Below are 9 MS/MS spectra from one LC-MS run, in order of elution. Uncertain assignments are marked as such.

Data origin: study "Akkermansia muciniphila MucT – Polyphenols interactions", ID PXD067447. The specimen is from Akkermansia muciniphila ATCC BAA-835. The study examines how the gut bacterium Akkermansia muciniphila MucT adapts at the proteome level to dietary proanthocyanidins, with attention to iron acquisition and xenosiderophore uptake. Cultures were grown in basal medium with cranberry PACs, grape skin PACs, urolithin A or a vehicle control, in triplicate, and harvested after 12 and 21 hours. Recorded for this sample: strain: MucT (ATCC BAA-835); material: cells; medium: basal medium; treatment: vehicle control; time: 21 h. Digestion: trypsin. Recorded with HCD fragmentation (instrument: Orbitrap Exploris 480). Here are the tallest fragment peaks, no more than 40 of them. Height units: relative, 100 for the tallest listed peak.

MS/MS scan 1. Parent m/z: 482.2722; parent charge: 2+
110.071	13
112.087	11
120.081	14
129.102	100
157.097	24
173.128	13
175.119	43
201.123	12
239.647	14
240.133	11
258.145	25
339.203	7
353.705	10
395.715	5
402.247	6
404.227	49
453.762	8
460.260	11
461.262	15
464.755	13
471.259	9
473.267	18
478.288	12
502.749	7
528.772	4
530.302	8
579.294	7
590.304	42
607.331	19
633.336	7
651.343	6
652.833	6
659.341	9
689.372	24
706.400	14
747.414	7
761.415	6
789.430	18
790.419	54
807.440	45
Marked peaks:
175.119 → y1 +R
478.288 → y3 +FR
607.331 → y4 +E
706.400 → y5 +V
353.705 → y5++
807.440 → y6 +T
404.227 → y6++
453.762 → y7++ +V
157.097 → b2 +GV
258.145 → b3 +T
789.430 → b7
461.262 → y3-NH3
590.304 → y4-NH3
689.372 → y5-NH3
790.419 → y6-NH3
395.715 → y6-NH3++
240.133 → b3-H2O
339.203 → b4-H2O
129.102 → a2
473.267 → parent-H2O++
173.128 → int. VT-CO
201.123 → int. VT
112.087 → imm(R-NH3)
120.081 → imm(F)
Best hit: GVTVEFRR
P(correct): 0.99

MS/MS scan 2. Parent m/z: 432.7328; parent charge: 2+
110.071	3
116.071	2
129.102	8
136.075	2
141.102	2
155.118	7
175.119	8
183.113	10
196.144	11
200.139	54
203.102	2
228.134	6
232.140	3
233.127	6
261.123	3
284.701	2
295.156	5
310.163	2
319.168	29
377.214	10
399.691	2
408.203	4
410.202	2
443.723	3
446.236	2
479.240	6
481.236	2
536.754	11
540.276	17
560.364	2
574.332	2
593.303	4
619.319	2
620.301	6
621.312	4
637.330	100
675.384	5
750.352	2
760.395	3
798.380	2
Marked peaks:
175.119 → y1 +R
377.214 → y3 +TT
540.276 → y4 +Y
637.330 → y5 +P
319.168 → y5++
228.134 → b2 +NL
619.319 → y5-H2O
620.301 → y5-NH3
310.163 → y5-H2O++
200.139 → a2
203.102 → int. TT
233.127 → int. PY-CO
261.123 → int. PY
136.075 → imm(Y)
Best hit: NLPYTTR
P(correct): 0.85

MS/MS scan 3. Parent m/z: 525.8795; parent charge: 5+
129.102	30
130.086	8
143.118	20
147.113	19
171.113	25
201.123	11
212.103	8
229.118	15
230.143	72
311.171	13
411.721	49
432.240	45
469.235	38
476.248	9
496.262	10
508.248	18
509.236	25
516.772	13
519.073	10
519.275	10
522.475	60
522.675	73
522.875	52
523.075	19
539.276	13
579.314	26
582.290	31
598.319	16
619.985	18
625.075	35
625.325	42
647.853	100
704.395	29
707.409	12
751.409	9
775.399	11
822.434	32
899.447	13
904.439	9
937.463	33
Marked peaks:
230.143 → y3++ +QRR
496.262 → y12+++
539.276 → y13+++ +E
582.290 → y14+++ +E
619.985 → y15+++ +L
751.409 → b7-NH3
625.325 → b11-H2O++
522.475 → parent-NH3^5
522.675 → parent-NH3^5 13C
522.875 → parent-NH3^5 13C2
523.075 → parent-NH3^5 13C3
Best hit: KARPVSELEEQGLSREEIDQRR
P(correct): 0.60

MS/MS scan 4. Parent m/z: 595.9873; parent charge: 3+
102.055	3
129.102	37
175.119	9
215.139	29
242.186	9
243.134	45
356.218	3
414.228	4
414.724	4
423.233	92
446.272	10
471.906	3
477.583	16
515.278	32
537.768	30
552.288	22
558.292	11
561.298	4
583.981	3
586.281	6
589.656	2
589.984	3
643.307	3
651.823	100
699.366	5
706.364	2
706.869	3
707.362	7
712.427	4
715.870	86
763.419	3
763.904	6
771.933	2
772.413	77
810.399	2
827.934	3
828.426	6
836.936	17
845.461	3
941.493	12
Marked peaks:
175.119 → y1 +R
446.272 → y4 +AVT
561.298 → y5 +D
845.461 → y7 +QR
423.233 → y7++
537.768 → y9++ +ND
651.823 → y11++ +LD
715.870 → y12++ +K
477.583 → y12+++
772.413 → y13++ +I
515.278 → y13+++
836.936 → y14++ +E
558.292 → y14+++
243.134 → b2 +LE
356.218 → b3 +I
712.427 → b6 +KLD
941.493 → b8 +ND
706.364 → b12++
828.426 → y7-NH3
414.228 → y7-H2O++
414.724 → y7-NH3++
586.281 → y10-H2O++
643.307 → y11-NH3++
706.869 → y12-H2O++
707.362 → y12-NH3++
763.904 → y13-NH3++
827.934 → y14-H2O++
215.139 → a2
589.984 → parent-H2O+++
242.186 → int. IK
102.055 → imm(E)
Best hit: LEIKLDNDQRDAVTR
P(correct): 0.99

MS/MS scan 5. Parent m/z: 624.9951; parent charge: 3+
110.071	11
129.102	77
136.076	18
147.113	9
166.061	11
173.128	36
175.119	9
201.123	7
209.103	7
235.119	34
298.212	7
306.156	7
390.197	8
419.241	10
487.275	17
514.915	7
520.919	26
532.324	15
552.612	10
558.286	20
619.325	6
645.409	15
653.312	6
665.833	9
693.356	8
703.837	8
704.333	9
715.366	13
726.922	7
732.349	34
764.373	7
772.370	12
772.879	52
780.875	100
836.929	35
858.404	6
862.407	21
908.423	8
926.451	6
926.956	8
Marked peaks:
147.113 → y1 +K
390.197 → y3 +NE
665.833 → y11++
715.366 → y12++ +V
772.879 → y13++ +D
836.929 → y14++ +K
558.286 → y14+++
201.123 → b2 +SL
129.102 → y1-H2O
764.373 → y13-NH3++
173.128 → a2
Best hit: SLKDVLREQEDAVNEK
P(correct): 0.90
Probably mixed in: PHALLLKYPGTNCDVETERALR (4+), giving y1 175.119, b2 235.119, b3 306.156, b4 419.241, b5 532.324, b6 645.409

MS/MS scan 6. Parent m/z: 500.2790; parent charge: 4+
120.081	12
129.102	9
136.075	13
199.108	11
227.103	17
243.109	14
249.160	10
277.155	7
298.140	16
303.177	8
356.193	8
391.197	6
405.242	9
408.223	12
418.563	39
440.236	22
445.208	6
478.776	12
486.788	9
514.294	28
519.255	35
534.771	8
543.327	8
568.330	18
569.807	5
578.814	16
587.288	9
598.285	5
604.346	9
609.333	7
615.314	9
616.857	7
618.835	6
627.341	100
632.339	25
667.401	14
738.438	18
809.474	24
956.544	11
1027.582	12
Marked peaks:
303.177 → y3 +GAR
440.236 → y4 +H
568.330 → y5 +K
667.401 → y6 +V
738.438 → y7 +A
809.474 → y8 +A
405.242 → y8++
956.544 → y9 +F
478.776 → y9++
1027.582 → y10 +A
514.294 → y10++
578.814 → y11++ +E
627.341 → y12++ +P
418.563 → y12+++
277.155 → b2 +YL
391.197 → b3 +N
519.255 → b4 +Q
632.339 → b5 +I
569.807 → y11-H2O++
615.314 → b5-NH3
249.160 → a2
604.346 → a5
199.108 → int. PE-CO
227.103 → int. PE
243.109 → int. NQ
298.140 → int. PEA
356.193 → int. LNQ
445.208 → int. PEAF
120.081 → imm(F)
136.075 → imm(Y)
Best hit: YLNQILPEAFAAVKHGAR
P(correct): 0.99

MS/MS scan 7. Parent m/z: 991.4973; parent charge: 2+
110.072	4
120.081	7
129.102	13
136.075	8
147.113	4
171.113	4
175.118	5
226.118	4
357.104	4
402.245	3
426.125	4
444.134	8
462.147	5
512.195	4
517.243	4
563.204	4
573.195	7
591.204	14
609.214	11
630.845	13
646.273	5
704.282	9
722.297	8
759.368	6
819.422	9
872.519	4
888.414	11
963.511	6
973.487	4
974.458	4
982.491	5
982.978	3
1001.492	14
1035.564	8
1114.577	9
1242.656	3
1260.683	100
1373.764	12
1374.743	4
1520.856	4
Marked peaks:
147.113 → y1 +K
1035.564 → y8
1260.683 → y10 +PQ
630.845 → y10++
1373.764 → y11 +L
462.147 → b5
609.214 → b6 +F
722.297 → b7 +L
129.102 → y1-H2O
357.104 → b4-H2O
444.134 → b5-H2O
591.204 → b6-H2O
704.282 → b7-H2O
982.491 → parent-H2O++
982.978 → parent-NH3++
226.118 → int. PQ
517.243 → int. PQYQ
759.368 → int. PQYQEL
120.081 → imm(F)
136.075 → imm(Y)
Best hit: DDSGSFLPQYQELEIIK
P(correct): 0.90

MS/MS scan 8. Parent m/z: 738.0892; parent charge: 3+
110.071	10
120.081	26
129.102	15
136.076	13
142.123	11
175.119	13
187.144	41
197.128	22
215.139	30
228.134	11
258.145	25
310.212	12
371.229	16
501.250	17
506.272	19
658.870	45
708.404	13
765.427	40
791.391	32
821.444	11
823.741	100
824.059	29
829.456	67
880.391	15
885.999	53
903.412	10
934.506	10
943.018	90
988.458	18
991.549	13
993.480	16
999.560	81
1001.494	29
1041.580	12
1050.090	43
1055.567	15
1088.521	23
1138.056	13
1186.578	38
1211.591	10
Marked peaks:
175.119 → y1 +R
821.444 → y7
658.870 → y11++
708.404 → y12++ +V
765.427 → y13++ +N
829.456 → y14++ +Q
885.999 → y15++ +L
943.018 → y16++ +N
999.560 → y17++ +L
1050.090 → y18++ +T
215.139 → b2 +IT
1041.580 → y18-NH3++
197.128 → b2-H2O
310.212 → b3-H2O
187.144 → a2
228.134 → int. LN
136.076 → imm(Y)
Best hit: ITLNLQNVPLREALEYVAR
P(correct): 0.99

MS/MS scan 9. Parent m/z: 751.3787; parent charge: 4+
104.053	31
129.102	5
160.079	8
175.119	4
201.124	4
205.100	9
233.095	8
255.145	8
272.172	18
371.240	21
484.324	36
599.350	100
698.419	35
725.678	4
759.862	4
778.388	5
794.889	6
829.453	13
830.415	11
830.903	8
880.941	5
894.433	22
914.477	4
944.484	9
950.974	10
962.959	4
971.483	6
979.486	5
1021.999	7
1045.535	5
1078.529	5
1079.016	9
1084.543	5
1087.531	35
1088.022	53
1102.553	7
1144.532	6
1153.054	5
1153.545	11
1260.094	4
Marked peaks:
175.119 → y1 +R
272.172 → y2 +P
371.240 → y3 +V
484.324 → y4 +I
599.350 → y5 +D
698.419 → y6 +V
829.453 → y7 +M
944.484 → y8 +D
1045.535 → y9 +T
1102.553 → y10 +G
233.095 → b2 +MT
794.889 → b13++
894.433 → b15++ +AQ
950.974 → b16++ +I
979.486 → b17++ +G
1087.531 → b19++ +TD
1260.094 → b22++ +MVD
255.145 → y2-NH3
1084.543 → y10-H2O
1079.016 → b19-NH3++
1144.532 → b20-NH3++
205.100 → a2
104.053 → imm(M)
Best hit: MTNEELYMVRHLAAQIGTDMVDIVPR
P(correct): 0.99